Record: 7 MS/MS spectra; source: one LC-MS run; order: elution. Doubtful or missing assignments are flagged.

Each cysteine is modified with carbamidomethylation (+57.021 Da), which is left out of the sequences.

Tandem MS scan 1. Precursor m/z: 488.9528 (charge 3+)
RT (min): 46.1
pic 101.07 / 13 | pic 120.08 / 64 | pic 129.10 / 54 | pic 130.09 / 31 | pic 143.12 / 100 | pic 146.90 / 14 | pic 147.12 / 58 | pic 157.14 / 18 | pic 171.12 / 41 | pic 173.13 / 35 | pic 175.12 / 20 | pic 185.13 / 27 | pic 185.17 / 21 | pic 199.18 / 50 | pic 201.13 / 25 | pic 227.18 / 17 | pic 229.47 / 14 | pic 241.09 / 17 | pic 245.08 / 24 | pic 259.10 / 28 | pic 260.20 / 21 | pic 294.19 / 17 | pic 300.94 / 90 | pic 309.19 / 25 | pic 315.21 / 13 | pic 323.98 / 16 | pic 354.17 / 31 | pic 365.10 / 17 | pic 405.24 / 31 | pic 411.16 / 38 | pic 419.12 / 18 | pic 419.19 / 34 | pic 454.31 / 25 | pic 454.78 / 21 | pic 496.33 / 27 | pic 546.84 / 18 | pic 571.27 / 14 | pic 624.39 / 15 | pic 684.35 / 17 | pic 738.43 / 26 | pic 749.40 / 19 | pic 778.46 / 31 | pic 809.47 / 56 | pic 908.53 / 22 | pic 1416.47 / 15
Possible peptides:
#1 EEIIAVANQVHLK as its M+1 isotope	0.99
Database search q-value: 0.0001
Species: Carnobacterium maltaromaticum
Measured neutral mass: 1463.837 Da (M+1 peak)
Annotation:
pic 101.07 / 13 Imm-Q | pic 120.08 / 64 ? | pic 129.10 / 54 y1-H2O | pic 130.09 / 31 y1-NH3 | pic 143.12 / 100 ? | pic 146.90 / 14 ? | pic 147.12 / 58 y1 | pic 157.14 / 18 ? | pic 171.12 / 41 ? | pic 173.13 / 35 ? | pic 175.12 / 20 ? | pic 185.13 / 27 ? | pic 185.17 / 21 ? | pic 199.18 / 50 ? | pic 201.13 / 25 ? | pic 227.18 / 17 ? | pic 229.47 / 14 ? | pic 241.09 / 17 b2-H2O | pic 245.08 / 24 ? | pic 259.10 / 28 b2 | pic 260.20 / 21 y2 | pic 294.19 / 17 ? | pic 300.94 / 90 ? | pic 309.19 / 25 ? | pic 315.21 / 13 ? | pic 323.98 / 16 ? | pic 354.17 / 31 b3-H2O | pic 365.10 / 17 ? | pic 405.24 / 31 y7²⁺ | pic 411.16 / 38 ? | pic 419.12 / 18 ? | pic 419.19 / 34 ? | pic 454.31 / 25 ? | pic 454.78 / 21 y8²⁺ | pic 496.33 / 27 y4 | pic 546.84 / 18 y10²⁺ | pic 571.27 / 14 ? | pic 624.39 / 15 y5 | pic 684.35 / 17 ? | pic 738.43 / 26 y6 | pic 749.40 / 19 ? | pic 778.46 / 31 ? | pic 809.47 / 56 y7 | pic 908.53 / 22 ? | pic 1416.47 / 15 ?

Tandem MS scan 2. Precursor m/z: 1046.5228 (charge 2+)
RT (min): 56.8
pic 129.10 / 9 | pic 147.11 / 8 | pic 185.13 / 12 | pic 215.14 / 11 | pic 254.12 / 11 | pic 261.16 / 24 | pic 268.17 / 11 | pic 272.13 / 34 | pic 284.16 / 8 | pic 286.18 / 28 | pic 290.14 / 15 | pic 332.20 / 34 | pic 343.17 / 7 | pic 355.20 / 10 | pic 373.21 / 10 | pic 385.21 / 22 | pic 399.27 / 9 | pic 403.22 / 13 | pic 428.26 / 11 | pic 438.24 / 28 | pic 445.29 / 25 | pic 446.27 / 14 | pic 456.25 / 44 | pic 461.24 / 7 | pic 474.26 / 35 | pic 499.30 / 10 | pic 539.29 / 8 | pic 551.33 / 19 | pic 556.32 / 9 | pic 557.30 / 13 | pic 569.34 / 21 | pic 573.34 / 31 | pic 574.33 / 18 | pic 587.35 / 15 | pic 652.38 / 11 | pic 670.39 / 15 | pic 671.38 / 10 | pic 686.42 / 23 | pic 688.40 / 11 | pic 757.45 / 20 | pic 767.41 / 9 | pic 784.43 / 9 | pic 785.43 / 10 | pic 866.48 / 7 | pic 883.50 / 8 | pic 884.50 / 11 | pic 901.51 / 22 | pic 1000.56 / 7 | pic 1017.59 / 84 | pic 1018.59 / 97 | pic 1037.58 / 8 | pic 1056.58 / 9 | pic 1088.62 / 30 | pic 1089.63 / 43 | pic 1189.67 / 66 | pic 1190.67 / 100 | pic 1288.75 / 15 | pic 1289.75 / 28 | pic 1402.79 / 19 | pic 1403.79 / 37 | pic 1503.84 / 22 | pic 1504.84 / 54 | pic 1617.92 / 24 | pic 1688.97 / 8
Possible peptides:
#1 AITMN(+0.98)ATQLQEAMNLAENK	0.25
#2 AITMNATQLQEAMN(+0.98)LAENK	0.15
The site of the modification is ambiguous.
Measured neutral mass: 2091.031 Da
Annotation (best match):
pic 129.10 / 9 y1-H2O | pic 147.11 / 8 y1 | pic 185.13 / 12 b2 | pic 215.14 / 11 ? | pic 254.12 / 11 ? | pic 261.16 / 24 y2 | pic 268.17 / 11 b3-H2O | pic 272.13 / 34 ? | pic 284.16 / 8 ? | pic 286.18 / 28 b3 | pic 290.14 / 15 ? | pic 332.20 / 34 ? | pic 343.17 / 7 ? | pic 355.20 / 10 ? | pic 373.21 / 10 ? | pic 385.21 / 22 ? | pic 399.27 / 9 ? | pic 403.22 / 13 ? | pic 428.26 / 11 ? | pic 438.24 / 28 ? | pic 445.29 / 25 ? | pic 446.27 / 14 ? | pic 456.25 / 44 ? | pic 461.24 / 7 y4 | pic 474.26 / 35 ? | pic 499.30 / 10 ? | pic 539.29 / 8 ? | pic 551.33 / 19 ? | pic 556.32 / 9 y5-H2O | pic 557.30 / 13 y5-NH3 | pic 569.34 / 21 ? | pic 573.34 / 31 ? | pic 574.33 / 18 y5 | pic 587.35 / 15 ? | pic 652.38 / 11 ? | pic 670.39 / 15 ? | pic 671.38 / 10 ? | pic 686.42 / 23 ? | pic 688.40 / 11 ? | pic 757.45 / 20 ? | pic 767.41 / 9 ? | pic 784.43 / 9 ? | pic 785.43 / 10 ? | pic 866.48 / 7 ? | pic 883.50 / 8 ? | pic 884.50 / 11 ? | pic 901.51 / 22 ? | pic 1000.56 / 7 ? | pic 1017.59 / 84 ? | pic 1018.59 / 97 ? | pic 1037.58 / 8 ? | pic 1056.58 / 9 ? | pic 1088.62 / 30 ? | pic 1089.63 / 43 ? | pic 1189.67 / 66 ? | pic 1190.67 / 100 ? | pic 1288.75 / 15 ? | pic 1289.75 / 28 ? | pic 1402.79 / 19 ? | pic 1403.79 / 37 ? | pic 1503.84 / 22 ? | pic 1504.84 / 54 ? | pic 1617.92 / 24 ? | pic 1688.97 / 8 ?

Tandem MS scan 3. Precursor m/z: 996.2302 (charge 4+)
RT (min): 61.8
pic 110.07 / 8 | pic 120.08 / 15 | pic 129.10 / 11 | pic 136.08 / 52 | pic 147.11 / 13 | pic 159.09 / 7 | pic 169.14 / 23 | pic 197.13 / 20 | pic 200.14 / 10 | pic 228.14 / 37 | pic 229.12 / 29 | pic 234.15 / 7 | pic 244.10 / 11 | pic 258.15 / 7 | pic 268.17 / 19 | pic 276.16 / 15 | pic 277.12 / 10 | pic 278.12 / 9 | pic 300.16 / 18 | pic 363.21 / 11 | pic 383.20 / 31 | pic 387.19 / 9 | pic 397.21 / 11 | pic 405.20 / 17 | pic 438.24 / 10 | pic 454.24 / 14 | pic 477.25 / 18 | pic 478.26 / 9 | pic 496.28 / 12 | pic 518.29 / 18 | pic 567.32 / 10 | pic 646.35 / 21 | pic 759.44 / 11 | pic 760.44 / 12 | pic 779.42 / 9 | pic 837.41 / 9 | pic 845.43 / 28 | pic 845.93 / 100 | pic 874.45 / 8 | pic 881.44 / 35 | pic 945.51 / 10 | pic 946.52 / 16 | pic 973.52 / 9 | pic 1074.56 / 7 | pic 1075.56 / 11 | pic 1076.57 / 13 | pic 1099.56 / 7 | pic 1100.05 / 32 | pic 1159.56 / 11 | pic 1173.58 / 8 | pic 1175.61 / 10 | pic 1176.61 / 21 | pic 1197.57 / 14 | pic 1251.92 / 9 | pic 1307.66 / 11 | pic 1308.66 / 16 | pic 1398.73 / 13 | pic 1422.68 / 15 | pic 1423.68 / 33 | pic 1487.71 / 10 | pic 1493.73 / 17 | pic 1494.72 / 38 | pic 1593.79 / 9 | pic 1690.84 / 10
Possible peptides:
#1 GGLYNNEFITSHTDFAIEEYGHSPFEFVNNLGFSK as its M+1 isotope	0.75
#2 GGLYN(+0.98)NEFITSHTDFAIEEYGHSPFEFVNNLGFSK	0.05
#3 GGLYNN(+0.98)EFITSHTDFAIEEYGHSPFEFVNNLGFSK	0.05
Deamidation and a 13C precursor both add about 1 Da.
Species: Carnobacterium maltaromaticum
Measured neutral mass: 3980.892 Da (M+1 peak)
Annotation (best match):
pic 110.07 / 8 Imm-H | pic 120.08 / 15 Imm-F | pic 129.10 / 11 y1-H2O | pic 136.08 / 52 Imm-Y | pic 147.11 / 13 y1 | pic 159.09 / 7 ? | pic 169.14 / 23 ? | pic 197.13 / 20 ? | pic 200.14 / 10 a3 | pic 228.14 / 37 b3 | pic 229.12 / 29 ? | pic 234.15 / 7 y2 | pic 244.10 / 11 ? | pic 258.15 / 7 ? | pic 268.17 / 19 ? | pic 276.16 / 15 ? | pic 277.12 / 10 ? | pic 278.12 / 9 ? | pic 300.16 / 18 ? | pic 363.21 / 11 y3-H2O | pic 383.20 / 31 ? | pic 387.19 / 9 ? | pic 397.21 / 11 ? | pic 405.20 / 17 ? | pic 438.24 / 10 y4 | pic 454.24 / 14 ? | pic 477.25 / 18 ? | pic 478.26 / 9 ? | pic 496.28 / 12 ? | pic 518.29 / 18 ? | pic 567.32 / 10 ? | pic 646.35 / 21 ? | pic 759.44 / 11 ? | pic 760.44 / 12 ? | pic 779.42 / 9 y7 | pic 837.41 / 9 ? | pic 845.43 / 28 ? | pic 845.93 / 100 ? | pic 874.45 / 8 ? | pic 881.44 / 35 ? | pic 945.51 / 10 ? | pic 946.52 / 16 ? | pic 973.52 / 9 ? | pic 1074.56 / 7 ? | pic 1075.56 / 11 ? | pic 1076.57 / 13 ? | pic 1099.56 / 7 ? | pic 1100.05 / 32 ? | pic 1159.56 / 11 y30³⁺ | pic 1173.58 / 8 ? | pic 1175.61 / 10 ? | pic 1176.61 / 21 ? | pic 1197.57 / 14 y31³⁺ | pic 1251.92 / 9 y32³⁺ | pic 1307.66 / 11 ? | pic 1308.66 / 16 ? | pic 1398.73 / 13 y12 | pic 1422.68 / 15 ? | pic 1423.68 / 33 ? | pic 1487.71 / 10 ? | pic 1493.73 / 17 ? | pic 1494.72 / 38 ? | pic 1593.79 / 9 ? | pic 1690.84 / 10 ?

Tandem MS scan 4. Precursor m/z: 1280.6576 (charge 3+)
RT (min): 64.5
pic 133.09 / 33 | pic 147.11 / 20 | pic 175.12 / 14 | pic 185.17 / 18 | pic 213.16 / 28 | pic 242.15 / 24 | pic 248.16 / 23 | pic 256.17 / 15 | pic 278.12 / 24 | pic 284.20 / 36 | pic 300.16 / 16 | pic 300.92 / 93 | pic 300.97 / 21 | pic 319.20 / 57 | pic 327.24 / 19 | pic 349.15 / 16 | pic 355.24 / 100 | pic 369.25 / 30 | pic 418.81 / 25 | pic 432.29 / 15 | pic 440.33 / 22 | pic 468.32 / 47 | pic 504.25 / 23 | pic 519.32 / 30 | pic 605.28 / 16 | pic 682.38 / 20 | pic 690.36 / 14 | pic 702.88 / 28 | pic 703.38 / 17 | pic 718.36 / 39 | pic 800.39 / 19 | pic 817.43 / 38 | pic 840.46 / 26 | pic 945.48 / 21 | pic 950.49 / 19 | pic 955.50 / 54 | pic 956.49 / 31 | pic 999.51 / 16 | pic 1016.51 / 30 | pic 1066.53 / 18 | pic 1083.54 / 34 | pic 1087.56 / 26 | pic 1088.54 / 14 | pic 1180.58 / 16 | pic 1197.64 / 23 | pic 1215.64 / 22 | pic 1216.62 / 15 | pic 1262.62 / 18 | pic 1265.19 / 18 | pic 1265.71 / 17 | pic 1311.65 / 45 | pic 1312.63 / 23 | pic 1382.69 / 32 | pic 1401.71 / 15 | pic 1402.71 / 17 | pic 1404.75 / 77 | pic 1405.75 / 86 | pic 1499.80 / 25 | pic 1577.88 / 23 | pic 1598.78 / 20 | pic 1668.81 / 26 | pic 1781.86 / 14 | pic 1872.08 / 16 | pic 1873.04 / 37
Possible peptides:
#1 NYAQQLVQAAQAGNQETIEIANTADLQDGTYSLATK as its M+1 isotope	0.75
#2 NYAQQLVQAAQ(+0.98)AGNQETIEIANTADLQDGTYSLATK	0.05
Deamidation and a 13C precursor both add about 1 Da.
Species: Carnobacterium maltaromaticum
Measured neutral mass: 3838.951 Da (M+1 peak)
Annotation (best match):
pic 133.09 / 33 ? | pic 147.11 / 20 y1 | pic 175.12 / 14 ? | pic 185.17 / 18 ? | pic 213.16 / 28 ? | pic 242.15 / 24 ? | pic 248.16 / 23 y2 | pic 256.17 / 15 ? | pic 278.12 / 24 b2 | pic 284.20 / 36 ? | pic 300.16 / 16 internal ADL | pic 300.92 / 93 ? | pic 300.97 / 21 ? | pic 319.20 / 57 y3 | pic 327.24 / 19 ? | pic 349.15 / 16 b3 | pic 355.24 / 100 ? | pic 369.25 / 30 ? | pic 418.81 / 25 ? | pic 432.29 / 15 y4 | pic 440.33 / 22 ? | pic 468.32 / 47 ? | pic 504.25 / 23 ? | pic 519.32 / 30 y5 | pic 605.28 / 16 b5 | pic 682.38 / 20 y6 | pic 690.36 / 14 a6 | pic 702.88 / 28 ? | pic 703.38 / 17 ? | pic 718.36 / 39 b6 | pic 800.39 / 19 b7-NH3 | pic 817.43 / 38 b7 | pic 840.46 / 26 y8 | pic 945.48 / 21 b8 | pic 950.49 / 19 ? | pic 955.50 / 54 y9 | pic 956.49 / 31 ? | pic 999.51 / 16 b9-NH3 | pic 1016.51 / 30 b9 | pic 1066.53 / 18 y10-NH3 | pic 1083.54 / 34 y10 | pic 1087.56 / 26 b10 | pic 1088.54 / 14 ? | pic 1180.58 / 16 ? | pic 1197.64 / 23 ? | pic 1215.64 / 22 b11 | pic 1216.62 / 15 ? | pic 1262.62 / 18 ? | pic 1265.19 / 18 ? | pic 1265.71 / 17 ? | pic 1311.65 / 45 y12 | pic 1312.63 / 23 y25²⁺ | pic 1382.69 / 32 y13 | pic 1401.71 / 15 ? | pic 1402.71 / 17 ? | pic 1404.75 / 77 ? | pic 1405.75 / 86 ? | pic 1499.80 / 25 ? | pic 1577.88 / 23 ? | pic 1598.78 / 20 ? | pic 1668.81 / 26 y16 | pic 1781.86 / 14 ? | pic 1872.08 / 16 ? | pic 1873.04 / 37 ?

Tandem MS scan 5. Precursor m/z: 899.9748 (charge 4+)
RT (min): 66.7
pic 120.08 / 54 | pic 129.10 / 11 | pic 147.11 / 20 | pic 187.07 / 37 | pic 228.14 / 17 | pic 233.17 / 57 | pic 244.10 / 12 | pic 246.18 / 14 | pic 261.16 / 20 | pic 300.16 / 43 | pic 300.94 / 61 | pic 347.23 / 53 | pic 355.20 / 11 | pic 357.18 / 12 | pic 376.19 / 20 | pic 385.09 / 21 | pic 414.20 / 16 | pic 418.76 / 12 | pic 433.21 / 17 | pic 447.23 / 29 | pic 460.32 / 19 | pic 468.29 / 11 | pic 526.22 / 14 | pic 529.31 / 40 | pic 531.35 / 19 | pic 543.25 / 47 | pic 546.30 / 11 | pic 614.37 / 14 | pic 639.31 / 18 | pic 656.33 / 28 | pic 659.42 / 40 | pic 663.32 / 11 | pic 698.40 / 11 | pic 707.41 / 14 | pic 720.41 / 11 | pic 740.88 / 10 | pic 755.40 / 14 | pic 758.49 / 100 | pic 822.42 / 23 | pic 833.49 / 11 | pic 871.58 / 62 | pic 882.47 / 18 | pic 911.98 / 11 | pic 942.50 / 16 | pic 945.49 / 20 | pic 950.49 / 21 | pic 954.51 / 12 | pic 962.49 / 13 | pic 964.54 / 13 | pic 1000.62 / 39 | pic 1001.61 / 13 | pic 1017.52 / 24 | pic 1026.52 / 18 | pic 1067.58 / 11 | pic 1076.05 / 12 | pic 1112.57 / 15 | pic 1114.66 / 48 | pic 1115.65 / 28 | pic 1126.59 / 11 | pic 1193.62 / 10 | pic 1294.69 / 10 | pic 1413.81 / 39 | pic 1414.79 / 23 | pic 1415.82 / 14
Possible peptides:
#1 FIDAVPEKLTTETVETDLIYAGMIGMIDPERK as its M+1 isotope	0.90
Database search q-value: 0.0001
Species: Carnobacterium maltaromaticum
Measured neutral mass: 3595.870 Da (M+1 peak)
Annotation:
pic 120.08 / 54 Imm-F | pic 129.10 / 11 y1-H2O | pic 147.11 / 20 y1 | pic 187.07 / 37 ? | pic 228.14 / 17 ? | pic 233.17 / 57 a2 | pic 244.10 / 12 ? | pic 246.18 / 14 ? | pic 261.16 / 20 b2 | pic 300.16 / 43 internal IDA | pic 300.94 / 61 ? | pic 347.23 / 53 ? | pic 355.20 / 11 internal PEK | pic 357.18 / 12 ? | pic 376.19 / 20 b3 | pic 385.09 / 21 ? | pic 414.20 / 16 ? | pic 418.76 / 12 ? | pic 433.21 / 17 ? | pic 447.23 / 29 b4 | pic 460.32 / 19 ? | pic 468.29 / 11 internal PEKL | pic 526.22 / 14 ? | pic 529.31 / 40 y4 | pic 531.35 / 19 ? | pic 543.25 / 47 ? | pic 546.30 / 11 b5 | pic 614.37 / 14 ? | pic 639.31 / 18 ? | pic 656.33 / 28 ? | pic 659.42 / 40 ? | pic 663.32 / 11 ? | pic 698.40 / 11 ? | pic 707.41 / 14 ? | pic 720.41 / 11 ? | pic 740.88 / 10 y13²⁺ | pic 755.40 / 14 ? | pic 758.49 / 100 ? | pic 822.42 / 23 ? | pic 833.49 / 11 ? | pic 871.58 / 62 ? | pic 882.47 / 18 b8-H2O | pic 911.98 / 11 ? | pic 942.50 / 16 ? | pic 945.49 / 20 y8 | pic 950.49 / 21 ? | pic 954.51 / 12 ? | pic 962.49 / 13 ? | pic 964.54 / 13 ? | pic 1000.62 / 39 ? | pic 1001.61 / 13 ? | pic 1017.52 / 24 y27³⁺ | pic 1026.52 / 18 y18²⁺ | pic 1067.58 / 11 ? | pic 1076.05 / 12 y19²⁺ | pic 1112.57 / 15 y30³⁺ | pic 1114.66 / 48 ? | pic 1115.65 / 28 ? | pic 1126.59 / 11 y20²⁺ | pic 1193.62 / 10 ? | pic 1294.69 / 10 ? | pic 1413.81 / 39 ? | pic 1414.79 / 23 ? | pic 1415.82 / 14 ?

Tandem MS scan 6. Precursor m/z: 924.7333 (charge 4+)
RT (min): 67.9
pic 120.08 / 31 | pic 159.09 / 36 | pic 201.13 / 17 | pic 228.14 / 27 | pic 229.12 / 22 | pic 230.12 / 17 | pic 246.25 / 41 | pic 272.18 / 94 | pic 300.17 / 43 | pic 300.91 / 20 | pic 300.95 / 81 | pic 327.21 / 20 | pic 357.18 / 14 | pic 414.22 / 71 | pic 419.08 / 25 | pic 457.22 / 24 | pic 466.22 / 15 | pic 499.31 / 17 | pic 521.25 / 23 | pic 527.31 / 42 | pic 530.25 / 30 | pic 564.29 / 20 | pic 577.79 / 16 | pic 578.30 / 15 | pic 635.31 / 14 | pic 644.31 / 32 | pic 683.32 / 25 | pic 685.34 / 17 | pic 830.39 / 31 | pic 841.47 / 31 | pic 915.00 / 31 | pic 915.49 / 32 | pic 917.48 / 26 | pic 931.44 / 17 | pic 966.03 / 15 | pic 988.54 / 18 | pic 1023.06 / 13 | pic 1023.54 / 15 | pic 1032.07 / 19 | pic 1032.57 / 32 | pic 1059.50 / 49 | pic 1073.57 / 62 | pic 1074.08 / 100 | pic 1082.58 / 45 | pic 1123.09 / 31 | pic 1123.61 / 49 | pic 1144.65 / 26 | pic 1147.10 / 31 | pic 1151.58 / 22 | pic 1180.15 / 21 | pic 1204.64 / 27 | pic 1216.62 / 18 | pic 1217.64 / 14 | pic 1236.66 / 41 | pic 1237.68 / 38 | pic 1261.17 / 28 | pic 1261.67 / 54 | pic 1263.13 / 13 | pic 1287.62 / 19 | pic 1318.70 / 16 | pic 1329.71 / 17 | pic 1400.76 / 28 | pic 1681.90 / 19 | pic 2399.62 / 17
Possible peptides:
#1 GDRQPEFTQIDIETSFLEAEEIQDLTEGLLKK as its M+3 isotope	0.90
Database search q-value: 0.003
Species: Carnobacterium maltaromaticum
Measured neutral mass: 3694.904 Da (M+3 peak)
Annotation:
pic 120.08 / 31 Imm-F | pic 159.09 / 36 ? | pic 201.13 / 17 ? | pic 228.14 / 27 ? | pic 229.12 / 22 ? | pic 230.12 / 17 ? | pic 246.25 / 41 ? | pic 272.18 / 94 ? | pic 300.17 / 43 ? | pic 300.91 / 20 ? | pic 300.95 / 81 ? | pic 327.21 / 20 ? | pic 357.18 / 14 internal QID | pic 414.22 / 71 ? | pic 419.08 / 25 ? | pic 457.22 / 24 b4 | pic 466.22 / 15 b8²⁺ | pic 499.31 / 17 ? | pic 521.25 / 23 b9-H2O²⁺ | pic 527.31 / 42 ? | pic 530.25 / 30 b9²⁺ | pic 564.29 / 20 ? | pic 577.79 / 16 b10-H2O²⁺ | pic 578.30 / 15 ? | pic 635.31 / 14 b11-H2O²⁺ | pic 644.31 / 32 b11²⁺ | pic 683.32 / 25 b6 | pic 685.34 / 17 ? | pic 830.39 / 31 b7 | pic 841.47 / 31 ? | pic 915.00 / 31 y16²⁺ | pic 915.49 / 32 ? | pic 917.48 / 26 ? | pic 931.44 / 17 b8 | pic 966.03 / 15 ? | pic 988.54 / 18 y17²⁺ | pic 1023.06 / 13 y18-H2O²⁺ | pic 1023.54 / 15 y18-NH3²⁺ | pic 1032.07 / 19 y18²⁺ | pic 1032.57 / 32 y18²⁺ isotope | pic 1059.50 / 49 b9 | pic 1073.57 / 62 y19-H2O²⁺ | pic 1074.08 / 100 y19-NH3²⁺ | pic 1082.58 / 45 y19²⁺ | pic 1123.09 / 31 ? | pic 1123.61 / 49 ? | pic 1144.65 / 26 y10 | pic 1147.10 / 31 y20²⁺ | pic 1151.58 / 22 ? | pic 1180.15 / 21 ? | pic 1204.64 / 27 ? | pic 1216.62 / 18 ? | pic 1217.64 / 14 ? | pic 1236.66 / 41 ? | pic 1237.68 / 38 ? | pic 1261.17 / 28 y22²⁺ | pic 1261.67 / 54 y22²⁺ isotope | pic 1263.13 / 13 ? | pic 1287.62 / 19 b11 | pic 1318.70 / 16 ? | pic 1329.71 / 17 ? | pic 1400.76 / 28 ? | pic 1681.90 / 19 ? | pic 2399.62 / 17 ?

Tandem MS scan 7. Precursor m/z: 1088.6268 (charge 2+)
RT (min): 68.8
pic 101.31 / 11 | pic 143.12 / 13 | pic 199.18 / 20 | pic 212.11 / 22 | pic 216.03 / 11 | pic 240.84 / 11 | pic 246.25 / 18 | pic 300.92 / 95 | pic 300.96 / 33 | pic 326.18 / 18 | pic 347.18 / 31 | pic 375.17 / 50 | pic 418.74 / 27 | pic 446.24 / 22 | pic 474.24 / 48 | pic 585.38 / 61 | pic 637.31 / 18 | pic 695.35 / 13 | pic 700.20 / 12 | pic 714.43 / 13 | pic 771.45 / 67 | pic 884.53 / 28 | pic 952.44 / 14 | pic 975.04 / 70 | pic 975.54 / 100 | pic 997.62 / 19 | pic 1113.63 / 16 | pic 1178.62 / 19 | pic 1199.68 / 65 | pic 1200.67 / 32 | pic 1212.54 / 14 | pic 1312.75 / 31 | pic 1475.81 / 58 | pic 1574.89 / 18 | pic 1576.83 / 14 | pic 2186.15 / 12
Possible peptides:
#1 LLPGGYVYLSDLLGEPSILR as its M+1 isotope	0.90
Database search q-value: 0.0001
Species: Carnobacterium maltaromaticum
Measured neutral mass: 2175.239 Da (M+1 peak)
Annotation:
pic 101.31 / 11 ? | pic 143.12 / 13 ? | pic 199.18 / 20 a2 | pic 212.11 / 22 internal PGG | pic 216.03 / 11 ? | pic 240.84 / 11 ? | pic 246.25 / 18 ? | pic 300.92 / 95 ? | pic 300.96 / 33 ? | pic 326.18 / 18 ? | pic 347.18 / 31 ? | pic 375.17 / 50 internal PGGY | pic 418.74 / 27 ? | pic 446.24 / 22 ? | pic 474.24 / 48 internal PGGYV | pic 585.38 / 61 y5 | pic 637.31 / 18 internal PGGYVY | pic 695.35 / 13 ? | pic 700.20 / 12 ? | pic 714.43 / 13 y6 | pic 771.45 / 67 y7 | pic 884.53 / 28 y8 | pic 952.44 / 14 ? | pic 975.04 / 70 y18²⁺ | pic 975.54 / 100 ? | pic 997.62 / 19 y9 | pic 1113.63 / 16 ? | pic 1178.62 / 19 b11 | pic 1199.68 / 65 y11 | pic 1200.67 / 32 ? | pic 1212.54 / 14 ? | pic 1312.75 / 31 y12 | pic 1475.81 / 58 y13 | pic 1574.89 / 18 y14 | pic 1576.83 / 14 ? | pic 2186.15 / 12 ?

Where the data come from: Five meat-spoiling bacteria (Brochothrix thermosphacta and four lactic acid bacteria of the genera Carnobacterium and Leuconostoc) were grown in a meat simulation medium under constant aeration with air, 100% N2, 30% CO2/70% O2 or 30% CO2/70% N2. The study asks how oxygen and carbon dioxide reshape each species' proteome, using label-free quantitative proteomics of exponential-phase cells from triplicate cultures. Recorded for this sample: material: bacterial cells; medium: meat simulation medium; time: exponential growth phase. Proteolytic enzyme: trypsin. Mass spectrometer: Q Exactive HF-X. Fragmentation method: HCD.